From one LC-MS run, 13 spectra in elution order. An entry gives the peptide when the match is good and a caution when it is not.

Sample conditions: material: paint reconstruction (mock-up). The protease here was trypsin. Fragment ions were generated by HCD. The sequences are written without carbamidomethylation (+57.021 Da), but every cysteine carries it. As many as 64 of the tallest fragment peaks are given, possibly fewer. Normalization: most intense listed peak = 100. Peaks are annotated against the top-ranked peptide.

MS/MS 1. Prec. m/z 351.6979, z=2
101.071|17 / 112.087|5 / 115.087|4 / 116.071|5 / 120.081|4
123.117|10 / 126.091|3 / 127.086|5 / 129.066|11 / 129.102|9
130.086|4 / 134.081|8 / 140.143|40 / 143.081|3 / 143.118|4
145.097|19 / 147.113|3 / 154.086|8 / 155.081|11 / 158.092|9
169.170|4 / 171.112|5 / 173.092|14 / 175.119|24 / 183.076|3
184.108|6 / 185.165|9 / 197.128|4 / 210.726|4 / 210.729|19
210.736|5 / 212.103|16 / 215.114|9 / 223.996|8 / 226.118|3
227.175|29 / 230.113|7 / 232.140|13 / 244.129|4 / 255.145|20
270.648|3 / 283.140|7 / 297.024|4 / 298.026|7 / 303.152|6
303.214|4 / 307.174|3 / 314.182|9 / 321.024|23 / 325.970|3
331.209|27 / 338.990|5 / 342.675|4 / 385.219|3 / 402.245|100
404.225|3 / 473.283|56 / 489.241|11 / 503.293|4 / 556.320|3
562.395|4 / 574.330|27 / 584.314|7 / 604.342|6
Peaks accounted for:
* 175.119 = y1
* 232.140 = y2
* 331.209 = y3
* 402.245 = y4
* 473.283 = y5
* 574.330 = y6
* 129.066 = b2
* 230.113 = b3
* 158.092 = y1-NH3
* 215.114 = y2-NH3
* 314.182 = y3-NH3
* 385.219 = y4-NH3
* 556.320 = y6-H2O
* 212.103 = b3-H2O
* 283.140 = b4-H2O
* 101.071 = a2
* 115.087 = internal-AA-CO
* 143.081 = internal-AA
* 143.118 = internal-AV-CO
* 145.097 = internal-AT-CO
* 155.081 = internal-AT-H2O
* 171.112 = internal-AV
* 173.092 = internal-AT
* 226.118 = internal-ATA-H2O
* 244.129 = internal-ATA
* 112.087 = imm. R-NH3
Peptide call: GATAAVGR (prob. 99%)
Precursor error: -1.1 ppm
Taxon: Gallus gallus
Precursor neutral mass: 701.381 Da

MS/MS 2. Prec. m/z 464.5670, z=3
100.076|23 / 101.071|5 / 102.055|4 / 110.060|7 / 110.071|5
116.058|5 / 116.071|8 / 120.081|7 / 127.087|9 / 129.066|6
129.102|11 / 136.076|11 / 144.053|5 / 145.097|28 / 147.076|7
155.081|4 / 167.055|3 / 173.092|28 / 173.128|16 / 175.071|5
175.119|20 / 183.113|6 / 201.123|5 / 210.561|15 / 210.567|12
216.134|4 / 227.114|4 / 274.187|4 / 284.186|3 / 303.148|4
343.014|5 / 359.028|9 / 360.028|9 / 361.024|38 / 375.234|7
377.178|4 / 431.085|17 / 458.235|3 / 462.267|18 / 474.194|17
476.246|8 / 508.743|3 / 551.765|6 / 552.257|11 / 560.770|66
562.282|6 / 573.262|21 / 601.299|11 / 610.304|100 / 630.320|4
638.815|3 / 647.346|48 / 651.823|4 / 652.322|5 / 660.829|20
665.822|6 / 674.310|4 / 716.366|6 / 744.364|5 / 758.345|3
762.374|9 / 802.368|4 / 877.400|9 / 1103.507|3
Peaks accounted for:
* 175.119 = y1
* 274.187 = y2
* 375.234 = y3
* 462.267 = y4
* 647.346 = y6
* 762.374 = y7
* 877.400 = y8
* 560.770 = y10++
* 610.304 = y11++
* 660.829 = y12++
* 173.092 = b2
* 630.320 = b6
* 802.368 = b8
* 744.364 = y7-H2O
* 508.743 = y9-NH3++
* 1103.507 = y10-NH3
* 551.765 = y10-H2O++
* 552.257 = y10-NH3++
* 601.299 = y11-H2O++
* 651.823 = y12-H2O++
* 155.081 = b2-H2O
* 145.097 = a2
* 173.128 = internal-TV-CO
* 183.113 = internal-TV-H2O
* 201.123 = internal-TV
* 458.235 = internal-VSRD
* 474.194 = internal-SRDD
* 101.071 = imm. Q
* 652.322 = y12-H2O++ isotope
Peptide call: ATVSRDDGQSTVR (prob. 75%)
Precursor neutral mass: 1390.679 Da

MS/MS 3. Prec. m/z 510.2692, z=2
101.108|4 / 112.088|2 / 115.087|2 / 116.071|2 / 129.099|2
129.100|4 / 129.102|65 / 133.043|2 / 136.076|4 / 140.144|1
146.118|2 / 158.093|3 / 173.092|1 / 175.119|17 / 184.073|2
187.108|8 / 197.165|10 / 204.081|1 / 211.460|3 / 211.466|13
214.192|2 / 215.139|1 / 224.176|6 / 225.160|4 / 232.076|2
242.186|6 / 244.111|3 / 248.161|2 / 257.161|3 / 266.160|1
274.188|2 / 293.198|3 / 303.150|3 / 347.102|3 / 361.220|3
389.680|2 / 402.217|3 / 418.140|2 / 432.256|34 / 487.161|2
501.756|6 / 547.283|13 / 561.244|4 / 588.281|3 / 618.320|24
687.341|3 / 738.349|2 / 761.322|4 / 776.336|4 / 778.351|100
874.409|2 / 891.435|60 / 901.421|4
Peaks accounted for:
* 175.119 = y1
* 274.188 = y2
* 361.220 = y3
* 432.256 = y4
* 547.283 = y5
* 618.320 = y6
* 778.351 = y7
* 389.680 = y7++
* 891.435 = y8
* 242.186 = b2
* 402.217 = b3
* 588.281 = b5
* 158.093 = y1-NH3
* 257.161 = y2-NH3
* 761.322 = y7-NH3
* 874.409 = y8-NH3
* 224.176 = b2-H2O
* 225.160 = b2-NH3
* 101.108 = a1
* 214.192 = a2
* 501.756 = parent-NH3++
* 187.108 = internal-SV
* 204.081 = internal-CA-CO
* 232.076 = internal-CA
* 347.102 = internal-CAD
* 418.140 = internal-CADA
* 112.088 = imm. R-NH3
* 133.043 = imm. C(cam)
Peptide call: KLCADASVR (prob. 99%)
Precursor error: +0.9 ppm
Precursor neutral mass: 1018.524 Da

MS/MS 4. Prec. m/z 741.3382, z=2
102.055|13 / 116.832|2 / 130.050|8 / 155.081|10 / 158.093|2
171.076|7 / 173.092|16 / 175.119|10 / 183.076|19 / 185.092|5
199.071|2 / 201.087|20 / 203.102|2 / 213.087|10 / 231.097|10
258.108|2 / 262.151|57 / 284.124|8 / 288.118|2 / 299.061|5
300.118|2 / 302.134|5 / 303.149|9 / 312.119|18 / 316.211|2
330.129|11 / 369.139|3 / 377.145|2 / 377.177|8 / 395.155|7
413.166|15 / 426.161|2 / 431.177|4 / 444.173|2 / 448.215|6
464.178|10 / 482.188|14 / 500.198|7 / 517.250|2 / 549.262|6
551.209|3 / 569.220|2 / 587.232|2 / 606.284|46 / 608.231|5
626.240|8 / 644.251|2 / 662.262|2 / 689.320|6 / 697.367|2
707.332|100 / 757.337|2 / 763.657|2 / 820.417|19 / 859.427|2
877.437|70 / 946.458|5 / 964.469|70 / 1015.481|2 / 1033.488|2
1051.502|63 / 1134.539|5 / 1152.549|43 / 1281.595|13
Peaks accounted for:
* 175.119 = y1
* 262.151 = y2
* 377.177 = y3
* 448.215 = y4
* 549.262 = y5
* 606.284 = y6
* 707.332 = y7
* 820.417 = y8
* 877.437 = y9
* 964.469 = y10
* 1051.502 = y11
* 1152.549 = y12
* 1281.595 = y13
* 201.087 = b2
* 330.129 = b3
* 431.177 = b4
* 662.262 = b7
* 158.093 = y1-NH3
* 689.320 = y7-H2O
* 859.427 = y9-H2O
* 946.458 = y10-H2O
* 1033.488 = y11-H2O
* 517.250 = y11-H2O++
* 1134.539 = y12-H2O
* 183.076 = b2-H2O
* 312.119 = b3-H2O
* 413.166 = b4-H2O
* 500.198 = b5-H2O
* 587.232 = b6-H2O
* 644.251 = b7-H2O
* 757.337 = b8-H2O
* 102.055 = a1
* 173.092 = a2
* 302.134 = a3
* 203.102 = internal-ET-CO
* 213.087 = internal-ET-H2O
* 231.097 = internal-ET
* 288.118 = internal-TAD
Peptide call: EAETSSGITGTADSR (prob. 99%)
Precursor error: -1.5 ppm
Taxon: Gallus gallus
Precursor neutral mass: 1480.662 Da

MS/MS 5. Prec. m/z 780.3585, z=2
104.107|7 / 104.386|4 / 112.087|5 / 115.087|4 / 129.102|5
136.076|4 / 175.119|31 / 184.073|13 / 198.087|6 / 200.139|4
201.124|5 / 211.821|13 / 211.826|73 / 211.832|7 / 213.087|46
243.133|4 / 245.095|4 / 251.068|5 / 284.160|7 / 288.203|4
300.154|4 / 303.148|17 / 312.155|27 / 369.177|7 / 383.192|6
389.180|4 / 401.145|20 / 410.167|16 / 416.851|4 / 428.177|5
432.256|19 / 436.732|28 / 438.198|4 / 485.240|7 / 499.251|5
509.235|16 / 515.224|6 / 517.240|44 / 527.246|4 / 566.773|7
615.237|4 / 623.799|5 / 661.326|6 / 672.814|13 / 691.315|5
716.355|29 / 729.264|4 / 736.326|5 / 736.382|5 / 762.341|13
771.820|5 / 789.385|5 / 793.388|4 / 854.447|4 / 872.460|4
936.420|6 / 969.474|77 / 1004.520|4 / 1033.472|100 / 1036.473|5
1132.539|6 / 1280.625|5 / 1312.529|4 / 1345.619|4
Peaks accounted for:
* 175.119 = y1
* 288.203 = y2
* 432.256 = y4
* 661.326 = y6
* 789.385 = y7
* 936.420 = y8
* 1033.472 = y9
* 517.240 = y9++
* 1132.539 = y10
* 566.773 = y10++
* 672.814 = y12++
* 428.177 = b5
* 527.246 = b6
* 969.474 = y9-CH4SO
* 485.240 = y9-CH4SO++
* 1280.625 = y12-CH4SO
* 198.087 = b3-H2O
* 410.167 = b5-H2O
* 509.235 = b6-H2O
* 499.251 = a6
* 312.155 = internal-PDV
* 383.192 = internal-APDV
* 112.087 = imm. R-NH3
Peptide call: GSAPDVPM[Oxidation]QNDGSLR (prob. 75%)
Precursor neutral mass: 1558.702 Da

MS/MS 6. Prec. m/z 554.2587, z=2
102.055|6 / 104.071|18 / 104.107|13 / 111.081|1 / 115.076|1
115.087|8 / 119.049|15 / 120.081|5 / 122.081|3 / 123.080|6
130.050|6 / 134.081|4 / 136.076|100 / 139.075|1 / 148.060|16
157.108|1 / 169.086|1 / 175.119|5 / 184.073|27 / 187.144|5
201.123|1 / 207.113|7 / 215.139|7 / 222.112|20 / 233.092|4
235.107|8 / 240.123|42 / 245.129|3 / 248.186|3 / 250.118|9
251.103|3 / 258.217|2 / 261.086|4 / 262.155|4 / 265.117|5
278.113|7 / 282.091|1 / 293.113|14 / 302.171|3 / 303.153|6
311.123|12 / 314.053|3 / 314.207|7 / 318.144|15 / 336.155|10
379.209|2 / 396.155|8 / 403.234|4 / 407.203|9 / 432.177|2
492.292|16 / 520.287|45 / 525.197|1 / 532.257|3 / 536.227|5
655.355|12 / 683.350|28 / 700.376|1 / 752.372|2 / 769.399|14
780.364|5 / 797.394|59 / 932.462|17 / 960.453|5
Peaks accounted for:
* 148.060 = y1
* 311.123 = y2
* 407.203 = b3
* 520.287 = b4
* 683.350 = b5
* 797.394 = b6
* 960.453 = b7
* 130.050 = y1-H2O
* 293.113 = y2-H2O
* 780.364 = b6-NH3
* 379.209 = a3
* 492.292 = a4
* 655.355 = a5
* 769.399 = a6
* 932.462 = a7
* 233.092 = internal-SY-H2O
* 250.118 = internal-YN-CO
* 251.103 = internal-SY
* 278.113 = internal-YN
* 102.055 = imm. E
* 136.076 = imm. Y
Peptide call: RSYLYNYE (prob. 98%)
Precursor error: -0.4 ppm
Taxon: Gallus gallus
Precursor neutral mass: 1106.503 Da

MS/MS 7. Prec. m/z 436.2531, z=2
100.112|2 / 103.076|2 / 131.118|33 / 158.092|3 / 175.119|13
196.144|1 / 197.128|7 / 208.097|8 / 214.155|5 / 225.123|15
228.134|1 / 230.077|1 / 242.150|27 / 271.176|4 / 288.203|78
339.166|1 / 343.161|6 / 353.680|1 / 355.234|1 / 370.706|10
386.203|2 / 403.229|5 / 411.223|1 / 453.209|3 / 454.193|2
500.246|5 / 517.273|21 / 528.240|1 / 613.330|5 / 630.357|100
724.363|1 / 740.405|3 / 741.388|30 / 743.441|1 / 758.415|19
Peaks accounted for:
* 175.119 = y1
* 288.203 = y2
* 403.229 = y3
* 517.273 = y4
* 630.357 = y5
* 758.415 = y6
* 242.150 = b2
* 355.234 = b3
* 158.092 = y1-NH3
* 271.176 = y2-NH3
* 386.203 = y3-NH3
* 500.246 = y4-NH3
* 613.330 = y5-NH3
* 741.388 = y6-NH3
* 225.123 = b2-NH3
* 214.155 = a2
* 228.134 = internal-LN
* 230.077 = internal-NN[Deamidated]
* 343.161 = internal-LNN[Deamidated]
Peptide call: LQLNN[Deamidated]LR (prob. 99%)
Precursor error: -0.8 ppm
Precursor neutral mass: 870.492 Da

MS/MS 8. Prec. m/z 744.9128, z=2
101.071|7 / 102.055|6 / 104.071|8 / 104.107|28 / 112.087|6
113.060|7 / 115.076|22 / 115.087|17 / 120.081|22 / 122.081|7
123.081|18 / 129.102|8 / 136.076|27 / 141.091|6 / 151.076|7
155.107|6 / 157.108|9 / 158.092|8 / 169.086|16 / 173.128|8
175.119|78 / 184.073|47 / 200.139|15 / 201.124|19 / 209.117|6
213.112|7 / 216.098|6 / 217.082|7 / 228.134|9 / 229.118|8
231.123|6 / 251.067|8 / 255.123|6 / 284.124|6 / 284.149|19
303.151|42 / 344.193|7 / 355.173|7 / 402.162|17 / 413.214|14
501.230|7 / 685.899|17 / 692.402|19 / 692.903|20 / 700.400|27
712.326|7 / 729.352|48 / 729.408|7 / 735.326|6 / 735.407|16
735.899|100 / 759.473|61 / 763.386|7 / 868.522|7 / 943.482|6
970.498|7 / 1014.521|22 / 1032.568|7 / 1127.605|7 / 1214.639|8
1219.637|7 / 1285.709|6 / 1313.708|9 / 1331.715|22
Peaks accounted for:
* 175.119 = y1
* 759.473 = y7
* 1032.568 = y10
* 1331.715 = y13
* 729.352 = b7
* 943.482 = b9
* 1014.521 = b10
* 1127.605 = b11
* 1214.639 = b12
* 1313.708 = b13
* 157.108 = y1-H2O
* 158.092 = y1-NH3
* 344.193 = y3-NH3
* 712.326 = b7-NH3
* 1285.709 = a13
* 735.407 = parent-H2O++
* 735.899 = parent-NH3++
* 173.128 = internal-IS-CO
* 201.124 = internal-IS
* 217.082 = internal-ES
* 229.118 = internal-DL
* 102.055 = imm. E
* 112.087 = imm. R-NH3
Peptide call: RLGESADLTAISVR selected as M+1 (prob. 99%)
Taxon: Gallus gallus
Precursor neutral mass: 1487.811 Da (M+1 peak)

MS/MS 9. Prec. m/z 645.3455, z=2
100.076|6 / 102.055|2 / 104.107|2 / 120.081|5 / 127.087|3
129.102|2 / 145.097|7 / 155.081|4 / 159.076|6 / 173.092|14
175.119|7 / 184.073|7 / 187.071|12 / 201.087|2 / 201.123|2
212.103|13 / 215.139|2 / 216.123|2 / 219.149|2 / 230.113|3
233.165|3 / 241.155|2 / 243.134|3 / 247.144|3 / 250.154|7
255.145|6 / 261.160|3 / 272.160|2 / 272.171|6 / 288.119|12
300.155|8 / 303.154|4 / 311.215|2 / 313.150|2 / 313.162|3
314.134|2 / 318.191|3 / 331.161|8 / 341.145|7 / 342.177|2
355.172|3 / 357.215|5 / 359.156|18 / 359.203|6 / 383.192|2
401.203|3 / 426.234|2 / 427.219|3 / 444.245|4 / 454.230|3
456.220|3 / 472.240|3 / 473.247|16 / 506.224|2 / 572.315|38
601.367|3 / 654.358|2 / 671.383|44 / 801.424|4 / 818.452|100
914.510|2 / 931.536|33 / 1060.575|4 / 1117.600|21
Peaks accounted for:
* 175.119 = y1
* 272.171 = y2
* 359.203 = y3
* 473.247 = y4
* 572.315 = y5
* 671.383 = y6
* 818.452 = y7
* 931.536 = y8
* 1060.575 = y9
* 1117.600 = y10
* 173.092 = b2
* 230.113 = b3
* 359.156 = b4
* 472.240 = b5
* 255.145 = y2-NH3
* 342.177 = y3-NH3
* 456.220 = y4-NH3
* 654.358 = y6-NH3
* 801.424 = y7-NH3
* 914.510 = y8-NH3
* 155.081 = b2-H2O
* 212.103 = b3-H2O
* 341.145 = b4-H2O
* 454.230 = b5-H2O
* 145.097 = a2
* 331.161 = a4
* 444.245 = a5
* 159.076 = internal-TG
* 187.071 = internal-GE
* 215.139 = internal-EI-CO
* 219.149 = internal-FV-CO
* 233.165 = internal-IF-CO
* 243.134 = internal-EI
* 247.144 = internal-FV
* 261.160 = internal-IF
* 288.119 = internal-TGE
* 300.155 = internal-GEI
* 401.203 = internal-TGEI
* 102.055 = imm. E
* 120.081 = imm. F
Peptide call: ATGEIFVVNSPR (prob. 99%)
Precursor error: -0.9 ppm
Precursor neutral mass: 1288.676 Da

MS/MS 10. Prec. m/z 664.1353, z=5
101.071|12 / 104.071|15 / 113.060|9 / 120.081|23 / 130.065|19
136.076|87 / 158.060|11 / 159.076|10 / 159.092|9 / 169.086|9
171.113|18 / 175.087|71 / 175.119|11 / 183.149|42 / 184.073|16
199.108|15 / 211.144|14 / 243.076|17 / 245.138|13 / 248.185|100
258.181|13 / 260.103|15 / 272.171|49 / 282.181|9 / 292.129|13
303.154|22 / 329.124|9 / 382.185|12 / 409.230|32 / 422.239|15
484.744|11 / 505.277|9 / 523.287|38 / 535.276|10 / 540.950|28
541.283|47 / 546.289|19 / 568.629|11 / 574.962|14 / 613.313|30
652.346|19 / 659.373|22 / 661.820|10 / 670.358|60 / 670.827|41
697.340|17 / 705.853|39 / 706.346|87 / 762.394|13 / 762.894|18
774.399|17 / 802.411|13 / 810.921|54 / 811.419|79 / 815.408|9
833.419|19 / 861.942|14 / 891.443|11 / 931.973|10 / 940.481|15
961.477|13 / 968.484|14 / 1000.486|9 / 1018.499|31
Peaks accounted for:
* 175.119 = y1
* 968.484 = y7
* 484.744 = y7++
* 541.283 = y8++
* 613.313 = y10++
* 670.827 = y11++
* 171.113 = b2
* 661.820 = y11-H2O++
* 120.081 = imm. F
* 159.092 = imm. W
Peptide call: GLQ[Deamidated]DWGGVPEEVSGVLPRPDGSIIFFRDDR selected as M+2 (prob. 30%) or GLQDWGGVPEEVSGVLPRPDGSIIFFRDDR selected as M+3 (prob. 5%)
Either deamidation, or the instrument picked a heavier isotope.
Precursor neutral mass: 3315.640 Da (M+2 peak)

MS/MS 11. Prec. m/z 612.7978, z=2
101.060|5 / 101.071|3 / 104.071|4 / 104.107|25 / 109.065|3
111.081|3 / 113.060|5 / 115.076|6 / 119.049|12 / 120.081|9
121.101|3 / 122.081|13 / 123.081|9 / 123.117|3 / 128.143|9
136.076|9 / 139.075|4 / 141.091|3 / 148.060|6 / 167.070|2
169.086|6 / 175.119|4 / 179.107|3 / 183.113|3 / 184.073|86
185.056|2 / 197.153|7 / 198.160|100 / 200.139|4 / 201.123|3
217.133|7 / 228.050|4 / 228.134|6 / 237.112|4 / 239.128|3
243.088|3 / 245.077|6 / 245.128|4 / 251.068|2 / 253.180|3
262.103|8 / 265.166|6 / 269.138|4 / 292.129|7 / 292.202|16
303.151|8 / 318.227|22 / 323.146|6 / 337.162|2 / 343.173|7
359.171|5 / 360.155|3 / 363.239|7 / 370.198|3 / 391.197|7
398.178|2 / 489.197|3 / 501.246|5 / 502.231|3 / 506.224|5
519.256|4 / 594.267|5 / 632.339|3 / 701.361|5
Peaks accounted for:
* 148.060 = y1
* 262.103 = y2
* 506.224 = y4
* 228.134 = b2
* 391.197 = b3
* 519.256 = b4
* 632.339 = b5
* 245.077 = y2-NH3
* 489.197 = y4-NH3
* 501.246 = b4-H2O
* 502.231 = b4-NH3
* 701.361 = b6-H2O
* 101.071 = a1
* 200.139 = a2
* 120.081 = imm. F
* 136.076 = imm. Y
Peptide call: QVYQISPFNE (prob. 95%)
Precursor error: -1.0 ppm
Precursor neutral mass: 1223.581 Da

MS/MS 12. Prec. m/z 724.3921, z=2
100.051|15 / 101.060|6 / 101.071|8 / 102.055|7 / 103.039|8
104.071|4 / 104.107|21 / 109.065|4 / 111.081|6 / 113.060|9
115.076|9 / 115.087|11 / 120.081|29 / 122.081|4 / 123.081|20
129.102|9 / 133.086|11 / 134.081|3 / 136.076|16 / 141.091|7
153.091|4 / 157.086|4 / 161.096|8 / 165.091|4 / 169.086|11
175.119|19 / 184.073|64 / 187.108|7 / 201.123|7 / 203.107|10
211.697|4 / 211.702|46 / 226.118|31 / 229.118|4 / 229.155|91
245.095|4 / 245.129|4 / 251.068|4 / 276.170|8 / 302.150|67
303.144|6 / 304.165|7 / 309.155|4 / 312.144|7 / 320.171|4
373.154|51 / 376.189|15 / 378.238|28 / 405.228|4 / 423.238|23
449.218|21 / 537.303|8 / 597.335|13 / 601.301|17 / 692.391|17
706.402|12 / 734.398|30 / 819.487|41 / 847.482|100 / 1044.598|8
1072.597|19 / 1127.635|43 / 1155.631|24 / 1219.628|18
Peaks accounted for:
* 229.155 = y2
* 376.189 = y3
* 601.301 = y5
* 320.171 = b2
* 734.398 = b6
* 847.482 = b7
* 1072.597 = b9
* 1219.628 = b10
* 537.303 = y5-CH4SO
* 303.144 = b2-NH3
* 1155.631 = b10-CH4SO
* 706.402 = a6
* 819.487 = a7
* 1044.598 = a9
* 692.391 = parent-CH4SO++
* 373.154 = internal-PQM[Oxidation]
* 101.071 = imm. Q
* 120.081 = imm. F
* 136.076 = imm. Y
Peptide call: YRFPAVLPQM[Oxidation]PL (prob. 65%)
Precursor neutral mass: 1446.770 Da

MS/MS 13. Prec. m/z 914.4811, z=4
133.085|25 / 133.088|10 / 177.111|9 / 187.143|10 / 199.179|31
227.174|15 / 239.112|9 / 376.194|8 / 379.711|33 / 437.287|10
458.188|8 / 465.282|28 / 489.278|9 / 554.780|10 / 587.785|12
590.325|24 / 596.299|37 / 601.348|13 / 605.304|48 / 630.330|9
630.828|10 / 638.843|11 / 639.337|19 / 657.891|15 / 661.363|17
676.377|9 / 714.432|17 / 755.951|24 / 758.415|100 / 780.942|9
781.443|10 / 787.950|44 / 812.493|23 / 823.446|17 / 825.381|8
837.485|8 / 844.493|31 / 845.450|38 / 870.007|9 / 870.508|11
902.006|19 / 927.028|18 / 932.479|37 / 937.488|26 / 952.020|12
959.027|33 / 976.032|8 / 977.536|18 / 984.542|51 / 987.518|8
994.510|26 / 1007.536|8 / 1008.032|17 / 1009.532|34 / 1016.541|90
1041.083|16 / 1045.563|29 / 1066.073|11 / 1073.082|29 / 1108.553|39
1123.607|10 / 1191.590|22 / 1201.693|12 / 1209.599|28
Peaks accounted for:
* 758.415 = y6
* 379.711 = y6++
* 845.450 = y7
* 932.479 = y8
* 661.363 = y11++
* 1191.590 = y10-NH3
* 596.299 = y10-NH3++
Peptide call: DPMNRM[Oxidation]EIFRLNTIPLFVQLLYSSVENIQR selected as M+2 (prob. 15%) or DPM[Oxidation]NRMEIFRLNTIPLFVQLLYSSVENIQR selected as M+2 (prob. 10%)
Localization is not certain.
Precursor neutral mass: 3653.895 Da (M+2 peak)